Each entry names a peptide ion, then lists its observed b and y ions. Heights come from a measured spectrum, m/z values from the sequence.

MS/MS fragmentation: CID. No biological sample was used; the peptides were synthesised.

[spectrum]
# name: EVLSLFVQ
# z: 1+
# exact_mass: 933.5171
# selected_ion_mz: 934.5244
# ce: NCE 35
mz=393.213, rel=130, assignment=y(3)+
mz=429.234, rel=70, assignment=b(4)+
mz=506.297, rel=140, assignment=y(4)+
mz=542.318, rel=150, assignment=b(5)+
mz=593.329, rel=70, assignment=y(5)+
mz=689.387, rel=660, assignment=b(6)+
mz=706.413, rel=50, assignment=y(6)+
mz=788.455, rel=1000, assignment=b(7)+
mz=805.482, rel=10, assignment=y(7)+

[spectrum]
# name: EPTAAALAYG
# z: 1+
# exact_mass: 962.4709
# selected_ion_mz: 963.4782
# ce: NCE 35
mz=310.140, rel=20, assignment=y(3)+
mz=470.225, rel=30, assignment=b(5)+
mz=541.262, rel=100, assignment=b(6)+
mz=636.335, rel=370, assignment=y(7)+
mz=654.346, rel=280, assignment=b(7)+
mz=725.383, rel=740, assignment=b(8)+
mz=888.446, rel=1000, assignment=b(9)+

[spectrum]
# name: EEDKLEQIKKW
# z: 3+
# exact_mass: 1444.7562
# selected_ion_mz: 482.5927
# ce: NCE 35
mz=351.719, rel=667, assignment=y(5)++
mz=536.829, rel=667, assignment=y(8)++
mz=594.343, rel=1000, assignment=y(9)++
mz=621.340, rel=1000, assignment=b(10)++

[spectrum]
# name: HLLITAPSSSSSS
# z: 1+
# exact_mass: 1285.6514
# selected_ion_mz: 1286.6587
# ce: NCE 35
mz=454.178, rel=10, assignment=y(5)+
mz=477.318, rel=100, assignment=b(4)+
mz=541.210, rel=10, assignment=y(6)+
mz=578.366, rel=110, assignment=b(5)+
mz=638.263, rel=750, assignment=y(7)+
mz=649.403, rel=1000, assignment=b(6)+
mz=709.300, rel=370, assignment=y(8)+
mz=746.456, rel=40, assignment=b(7)+
mz=810.348, rel=130, assignment=y(9)+
mz=833.488, rel=60, assignment=b(8)+
mz=920.520, rel=180, assignment=b(9)+
mz=923.432, rel=230, assignment=y(10)+
mz=1007.552, rel=220, assignment=b(10)+
mz=1036.516, rel=220, assignment=y(11)+
mz=1094.584, rel=240, assignment=b(11)+
mz=1149.600, rel=50, assignment=y(12)+
mz=1181.616, rel=540, assignment=b(12)+

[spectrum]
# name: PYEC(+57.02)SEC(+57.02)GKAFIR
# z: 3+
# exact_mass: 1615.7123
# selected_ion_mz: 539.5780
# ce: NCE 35
mz=175.119, rel=20, assignment=y(1)+
mz=261.123, rel=90, assignment=b(2)+
mz=288.203, rel=20, assignment=y(2)+
mz=346.216, rel=20, assignment=y(6)++
mz=390.166, rel=60, assignment=b(3)+
mz=426.231, rel=120, assignment=y(7)++
mz=435.271, rel=50, assignment=y(3)+
mz=490.753, rel=30, assignment=y(8)++
mz=506.309, rel=180, assignment=y(4)+
mz=534.269, rel=30, assignment=y(9)++
mz=550.197, rel=20, assignment=b(4)+
mz=591.731, rel=10, assignment=b(10)++
mz=614.284, rel=190, assignment=y(10)++
mz=634.404, rel=20, assignment=y(5)+
mz=637.229, rel=20, assignment=b(5)+
mz=665.266, rel=30, assignment=b(11)++
mz=678.805, rel=1000, assignment=y(11)++
mz=691.425, rel=100, assignment=y(6)+
mz=721.808, rel=20, assignment=b(12)++
mz=760.337, rel=700, assignment=y(12)++
mz=766.271, rel=40, assignment=b(6)+
mz=851.456, rel=40, assignment=y(7)+
mz=1067.530, rel=20, assignment=y(9)+

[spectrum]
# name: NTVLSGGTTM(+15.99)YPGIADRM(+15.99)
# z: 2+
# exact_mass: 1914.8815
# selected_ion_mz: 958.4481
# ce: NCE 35
mz=315.166, rel=60, assignment=b(3)+
mz=322.154, rel=40, assignment=y(2)+
mz=428.250, rel=70, assignment=b(4)+
mz=437.181, rel=100, assignment=y(3)+
mz=508.218, rel=400, assignment=y(4)+
mz=515.282, rel=60, assignment=b(5)+
mz=543.241, rel=20, assignment=y(9)++
mz=572.304, rel=10, assignment=b(6)+
mz=593.765, rel=40, assignment=y(10)++
mz=621.302, rel=50, assignment=y(5)+
mz=629.325, rel=50, assignment=b(7)+
mz=644.289, rel=20, assignment=y(11)++
mz=672.800, rel=30, assignment=y(12)++
mz=678.324, rel=60, assignment=y(6)+
mz=701.310, rel=50, assignment=y(13)++
mz=730.373, rel=90, assignment=b(8)+
mz=744.827, rel=140, assignment=y(14)++
mz=775.377, rel=1000, assignment=y(7)+
mz=801.369, rel=410, assignment=y(15)++
mz=831.421, rel=110, assignment=b(9)+
mz=850.903, rel=120, assignment=y(16)++
mz=875.925, rel=80, assignment=b(17)++
mz=901.427, rel=190, assignment=y(17)++
mz=938.440, rel=430, assignment=y(8)+
mz=978.456, rel=100, assignment=b(10)+
mz=1085.475, rel=180, assignment=y(9)+
mz=1141.519, rel=450, assignment=b(11)+
mz=1186.523, rel=210, assignment=y(10)+
mz=1238.572, rel=30, assignment=b(12)+
mz=1287.571, rel=50, assignment=y(11)+
mz=1295.594, rel=30, assignment=b(13)+
mz=1344.592, rel=150, assignment=y(12)+
mz=1401.614, rel=260, assignment=y(13)+
mz=1408.678, rel=280, assignment=b(14)+
mz=1479.715, rel=120, assignment=b(15)+
mz=1488.646, rel=290, assignment=y(14)+
mz=1594.742, rel=40, assignment=b(16)+
mz=1601.730, rel=80, assignment=y(15)+
mz=1700.798, rel=20, assignment=y(16)+